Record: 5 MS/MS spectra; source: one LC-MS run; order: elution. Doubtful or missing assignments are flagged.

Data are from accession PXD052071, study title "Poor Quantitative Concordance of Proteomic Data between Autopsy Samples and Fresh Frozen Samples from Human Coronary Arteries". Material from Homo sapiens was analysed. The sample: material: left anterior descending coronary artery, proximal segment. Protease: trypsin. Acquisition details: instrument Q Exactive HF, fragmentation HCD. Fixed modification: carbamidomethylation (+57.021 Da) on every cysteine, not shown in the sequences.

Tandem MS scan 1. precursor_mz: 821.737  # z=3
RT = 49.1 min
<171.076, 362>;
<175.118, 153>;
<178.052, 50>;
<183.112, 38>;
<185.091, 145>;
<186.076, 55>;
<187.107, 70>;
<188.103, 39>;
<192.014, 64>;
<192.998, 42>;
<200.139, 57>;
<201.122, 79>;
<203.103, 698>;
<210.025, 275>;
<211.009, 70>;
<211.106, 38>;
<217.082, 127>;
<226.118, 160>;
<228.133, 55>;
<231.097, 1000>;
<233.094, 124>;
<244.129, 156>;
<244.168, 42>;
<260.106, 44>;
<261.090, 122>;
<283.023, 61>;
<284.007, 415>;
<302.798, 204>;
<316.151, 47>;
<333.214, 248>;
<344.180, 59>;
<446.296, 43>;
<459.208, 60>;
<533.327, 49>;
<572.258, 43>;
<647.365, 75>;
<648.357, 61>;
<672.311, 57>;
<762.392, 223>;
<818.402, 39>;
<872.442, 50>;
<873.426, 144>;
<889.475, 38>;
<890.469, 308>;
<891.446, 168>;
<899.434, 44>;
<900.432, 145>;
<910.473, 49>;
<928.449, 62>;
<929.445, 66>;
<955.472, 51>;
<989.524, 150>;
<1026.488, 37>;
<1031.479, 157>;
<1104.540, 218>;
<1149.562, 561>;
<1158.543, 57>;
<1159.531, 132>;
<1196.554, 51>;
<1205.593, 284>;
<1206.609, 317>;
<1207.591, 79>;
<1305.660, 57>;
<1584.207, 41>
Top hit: TEIDKPSQ(+0.98)MQVTDVQDNSISVK [0.90]
Peaks accounted for:
b2+ 231.10
a2+ 203.10
y8+ 890.47
y11+ 1205.59
y3+ 333.21
y7+ 762.39
y10+ 1104.54
b9+ 1031.48
internal-DK 244.13
y9+ 989.52
internal-PS 185.09
b8+ 900.43
y8-NH3+ 873.43
b10+ 1159.53
internal-SQ(+0.98) 217.08
internal-Q(+0.98)M-CO 233.09
internal-Q(+0.98)M 261.09
internal-VT 201.12
y6+ 647.37
internal-SV 187.11
b4+ 459.21
b3+ 344.18
internal-QV-CO 200.14
internal-QV 228.13
y8-H2O+ 872.44
y5+ 533.33
internal-VTD 316.15
internal-MQ 260.11
y4+ 446.30
internal-VT-H2O 183.11

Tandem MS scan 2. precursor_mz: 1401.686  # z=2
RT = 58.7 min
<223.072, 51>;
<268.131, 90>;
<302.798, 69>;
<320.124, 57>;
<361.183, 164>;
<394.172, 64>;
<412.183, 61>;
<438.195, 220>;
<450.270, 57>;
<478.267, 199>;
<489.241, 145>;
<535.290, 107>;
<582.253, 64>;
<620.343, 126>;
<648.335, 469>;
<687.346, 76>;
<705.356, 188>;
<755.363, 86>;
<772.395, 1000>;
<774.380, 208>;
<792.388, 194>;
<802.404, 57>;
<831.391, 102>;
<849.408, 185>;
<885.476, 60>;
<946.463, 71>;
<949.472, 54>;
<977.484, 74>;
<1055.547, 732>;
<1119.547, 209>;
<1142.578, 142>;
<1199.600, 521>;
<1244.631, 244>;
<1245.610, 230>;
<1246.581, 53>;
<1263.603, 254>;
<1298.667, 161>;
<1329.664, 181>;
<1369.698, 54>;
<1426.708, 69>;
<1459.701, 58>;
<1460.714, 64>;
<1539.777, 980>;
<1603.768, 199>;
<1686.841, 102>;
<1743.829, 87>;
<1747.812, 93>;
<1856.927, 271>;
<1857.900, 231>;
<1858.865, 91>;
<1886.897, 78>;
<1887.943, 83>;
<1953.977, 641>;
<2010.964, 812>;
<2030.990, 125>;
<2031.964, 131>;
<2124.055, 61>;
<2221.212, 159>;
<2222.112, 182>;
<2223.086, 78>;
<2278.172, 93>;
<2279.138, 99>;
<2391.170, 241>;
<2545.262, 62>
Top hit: GSP(+15.99)GPP(+15.99)GPIGPP(+15.99)GFP(+15.99)GAVGSP(+15.99)GLP(+15.99)GLQGER [0.75]
Peaks accounted for:
y7+ 772.40
y16+ 1539.78
y21+ 2010.96
y10+ 1055.55
y20+ 1953.98
y12+ 1199.60
y19+ 1856.93
b14+ 1263.60
y26++ 1244.63
y25+ 2391.17
internal-P(+15.99)GPP(+15.99)G 438.20
b9-H2O+ 774.38
internal-PP(+15.99)GPI 478.27
b18+ 1603.77
b9+ 792.39
y15-NH3++ 705.36
b10+ 849.41
y28++ 1329.66
y3+ 361.18
y13+ 1298.67
y4+ 489.24
y11+ 1142.58
b23+ 2030.99
internal-PP(+15.99)GPIG 535.29
y17+ 1686.84
b10-H2O+ 831.39
y24+ 2278.17
b20+ 1747.81
internal-P(+15.99)GP 268.13
y7-NH3+ 755.36
y20++ 977.48
b11+ 946.46
y15+ 1426.71
b5-H2O+ 394.17
b7+ 582.25
y27+ 2545.26
y22+ 2124.06
b5+ 412.18
y8+ 885.48
y14+ 1369.70

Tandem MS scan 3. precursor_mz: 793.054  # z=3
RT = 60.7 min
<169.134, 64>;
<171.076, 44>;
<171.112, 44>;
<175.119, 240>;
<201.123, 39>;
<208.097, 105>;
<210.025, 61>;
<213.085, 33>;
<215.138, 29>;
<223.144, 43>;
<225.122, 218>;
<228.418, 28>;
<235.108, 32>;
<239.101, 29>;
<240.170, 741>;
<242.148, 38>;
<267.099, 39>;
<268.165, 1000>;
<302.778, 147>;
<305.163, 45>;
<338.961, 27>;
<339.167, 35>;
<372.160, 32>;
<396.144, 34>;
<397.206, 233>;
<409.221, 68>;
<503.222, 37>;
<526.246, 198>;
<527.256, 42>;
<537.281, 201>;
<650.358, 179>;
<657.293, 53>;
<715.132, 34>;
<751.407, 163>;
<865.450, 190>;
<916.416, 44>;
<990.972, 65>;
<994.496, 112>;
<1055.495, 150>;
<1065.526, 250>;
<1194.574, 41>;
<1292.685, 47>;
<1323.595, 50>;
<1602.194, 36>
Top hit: (+26.02)-LQEEMLQREEAENTLQSFR [0.90]
Peaks accounted for:
b2+ 268.17
a2+ 240.17
y9+ 1065.53
y1+ 175.12
b3+ 397.21
y4+ 537.28
b4+ 526.25
y7+ 865.45
y5+ 650.36
y6+ 751.41
y17++ 1055.50
y8+ 994.50
y3+ 409.22
y16++ 990.97
b5+ 657.29
y11+ 1323.60
y2-NH3+ 305.16
y10+ 1194.57
internal-LQ 242.15
internal-SF 235.11
internal-TL 215.14

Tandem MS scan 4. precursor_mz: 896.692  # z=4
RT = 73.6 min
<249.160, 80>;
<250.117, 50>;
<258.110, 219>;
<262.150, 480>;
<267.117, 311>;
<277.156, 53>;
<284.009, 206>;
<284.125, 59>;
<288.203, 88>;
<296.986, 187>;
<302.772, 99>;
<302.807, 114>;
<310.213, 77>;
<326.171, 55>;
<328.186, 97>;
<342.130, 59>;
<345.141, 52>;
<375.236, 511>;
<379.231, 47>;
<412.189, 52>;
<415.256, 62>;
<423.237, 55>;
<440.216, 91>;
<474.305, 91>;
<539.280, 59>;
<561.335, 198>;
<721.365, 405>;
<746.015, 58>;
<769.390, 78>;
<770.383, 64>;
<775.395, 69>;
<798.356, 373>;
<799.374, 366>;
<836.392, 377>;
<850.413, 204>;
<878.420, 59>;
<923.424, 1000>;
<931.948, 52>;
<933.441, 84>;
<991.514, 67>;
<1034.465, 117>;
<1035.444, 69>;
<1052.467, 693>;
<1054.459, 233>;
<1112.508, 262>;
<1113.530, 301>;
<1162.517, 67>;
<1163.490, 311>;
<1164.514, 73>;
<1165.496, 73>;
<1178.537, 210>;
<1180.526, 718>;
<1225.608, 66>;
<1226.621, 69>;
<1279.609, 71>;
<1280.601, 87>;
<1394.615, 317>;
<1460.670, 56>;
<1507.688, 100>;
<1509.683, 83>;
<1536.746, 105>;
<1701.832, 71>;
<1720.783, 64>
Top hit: IADAHLDRVEN(+0.98)TTVYYLVLDVQESDCSVLSR isolated at M+2 [0.90]
Peaks accounted for:
y8+ 923.42
y10+ 1180.53
y9+ 1052.47
y3+ 375.24
y2+ 262.15
y6+ 721.37
y7+ 836.39
y12+ 1394.62
y10-NH3+ 1163.49
internal-QE 258.11
b15++ 850.41
y5+ 561.34
y9-H2O+ 1034.47
b14+ 1536.75
y13+ 1507.69
internal-VLD 328.19
y4+ 474.31
internal-YYL 440.22
y11+ isotope 1280.60
y16-NH3++ 933.44
internal-YL-CO 249.16
y15-H2O+ 1701.83
y11+ 1279.61
y9-NH3+ 1035.44
b9+ 991.51
y10-H2O+ 1162.52
internal-YL 277.16
internal-QES 345.14
b16++ 931.95

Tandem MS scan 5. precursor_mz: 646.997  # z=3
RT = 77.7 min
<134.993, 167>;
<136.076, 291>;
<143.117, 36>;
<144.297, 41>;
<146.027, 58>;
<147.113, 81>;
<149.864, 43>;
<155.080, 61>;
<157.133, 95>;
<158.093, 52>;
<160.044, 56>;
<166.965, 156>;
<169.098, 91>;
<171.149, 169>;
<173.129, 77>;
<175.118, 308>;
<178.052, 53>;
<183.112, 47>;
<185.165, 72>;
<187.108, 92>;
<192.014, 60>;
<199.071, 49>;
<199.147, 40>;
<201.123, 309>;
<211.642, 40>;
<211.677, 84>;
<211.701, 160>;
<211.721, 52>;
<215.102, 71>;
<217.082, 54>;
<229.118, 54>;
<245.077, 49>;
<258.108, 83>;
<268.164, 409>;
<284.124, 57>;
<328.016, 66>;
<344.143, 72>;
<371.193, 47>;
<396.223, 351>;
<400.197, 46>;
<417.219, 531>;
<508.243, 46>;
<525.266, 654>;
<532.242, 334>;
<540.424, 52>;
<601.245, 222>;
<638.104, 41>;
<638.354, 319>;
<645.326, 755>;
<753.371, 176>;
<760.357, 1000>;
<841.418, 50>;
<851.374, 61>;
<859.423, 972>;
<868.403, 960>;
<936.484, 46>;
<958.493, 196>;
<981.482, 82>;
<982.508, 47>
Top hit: (+26.02)-LQQELDDLVVDLDNQR [0.90]
Peaks accounted for:
y6+ 760.36
y7+ 859.42
b7+ 868.40
y5+ 645.33
b4+ 525.27
y3+ 417.22
b2+ 268.16
b3+ 396.22
y4+ 532.24
b5+ 638.35
internal-LD-CO 201.12
y1+ 175.12
y8+ 958.49
b6+ 753.37
internal-VD-CO 187.11
internal-QE 258.11
b8+ 981.48
internal-LDD 344.14
internal-VD 215.10
b7-NH3+ 851.37
internal-LD 229.12
y1-NH3+ 158.09
y7-H2O+ 841.42
internal-QEL 371.19
b4-NH3+ 508.24
y3-NH3+ 400.20